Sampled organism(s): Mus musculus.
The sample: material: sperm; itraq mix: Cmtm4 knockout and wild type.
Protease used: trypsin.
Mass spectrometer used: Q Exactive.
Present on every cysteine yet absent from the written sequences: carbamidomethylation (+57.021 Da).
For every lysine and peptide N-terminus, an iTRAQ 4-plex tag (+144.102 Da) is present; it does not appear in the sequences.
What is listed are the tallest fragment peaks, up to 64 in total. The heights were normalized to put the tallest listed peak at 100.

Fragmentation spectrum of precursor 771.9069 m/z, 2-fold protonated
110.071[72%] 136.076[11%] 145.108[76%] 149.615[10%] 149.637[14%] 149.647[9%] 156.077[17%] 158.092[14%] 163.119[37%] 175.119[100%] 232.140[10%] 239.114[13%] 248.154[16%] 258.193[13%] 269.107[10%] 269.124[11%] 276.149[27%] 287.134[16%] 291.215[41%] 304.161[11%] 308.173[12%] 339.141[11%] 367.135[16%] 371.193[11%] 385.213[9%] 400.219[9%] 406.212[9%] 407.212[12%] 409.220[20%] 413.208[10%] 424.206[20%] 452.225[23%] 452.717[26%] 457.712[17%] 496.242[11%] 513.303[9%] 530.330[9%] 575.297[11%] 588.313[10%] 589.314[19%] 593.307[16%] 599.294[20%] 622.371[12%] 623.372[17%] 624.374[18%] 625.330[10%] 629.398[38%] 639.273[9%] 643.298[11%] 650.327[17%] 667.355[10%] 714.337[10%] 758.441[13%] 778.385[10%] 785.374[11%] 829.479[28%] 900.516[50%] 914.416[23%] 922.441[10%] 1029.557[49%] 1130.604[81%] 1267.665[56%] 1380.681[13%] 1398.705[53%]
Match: MHTEAAEVLLER (99%)
Formula: C63[13C]3H111N18[15N]O21S | Calculated monoisotopic mass: 1541.7994 Da | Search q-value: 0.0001 | Source protein: 3-hydroxyisobutyryl-CoA hydrolase, mitochondrial (Hibch, Q8QZS1) | Protein positions: 30-41 | Measured neutral mass: 1541.799 Da | Termini: one end was not made by the enzyme | Order not fixed by the main ion series: none
Fragment assignments:
110.071[72%][immonium H] 136.076[11%][?] 145.108[76%][tag ion] 149.615[10%][?] 149.637[14%][?] 149.647[9%][?] 156.077[17%][?] 158.092[14%][y_1-NH3] 163.119[37%][?] 175.119[100%][y_1] 232.140[10%][?] 239.114[13%][internal-HT] 248.154[16%][a_1] 258.193[13%][?] 269.107[10%][?] 269.124[11%][?] 276.149[27%][b_1] 287.134[16%][y_2-NH3] 291.215[41%][?] 304.161[11%][y_2] 308.173[12%][?] 339.141[11%][?] 367.135[16%][?] 371.193[11%][internal-AAEV] 385.213[9%][a_2] 400.219[9%][y_3-NH3] 406.212[9%][?] 407.212[12%][?] 409.220[20%][?] 413.208[10%][b_2] 424.206[20%][?] 452.225[23%][?] 452.717[26%][?] 457.712[17%][b_7++] 496.242[11%][b_3-H2O] 513.303[9%][y_4-NH3] 530.330[9%][y_4] 575.297[11%][?] 588.313[10%][?] 589.314[19%][?] 593.307[16%][?] 599.294[20%][?] 622.371[12%][?] 623.372[17%][?] 624.374[18%][?] 625.330[10%][y_11-H2O++] 629.398[38%][y_5] 639.273[9%][?] 643.298[11%][b_4] 650.327[17%][?] 667.355[10%][?] 714.337[10%][b_5] 758.441[13%][y_6] 778.385[10%][?] 785.374[11%][b_6] 829.479[28%][y_7] 900.516[50%][y_8] 914.416[23%][b_7] 922.441[10%][?] 1029.557[49%][y_9] 1130.604[81%][y_10] 1267.665[56%][y_11] 1380.681[13%][?] 1398.705[53%][?]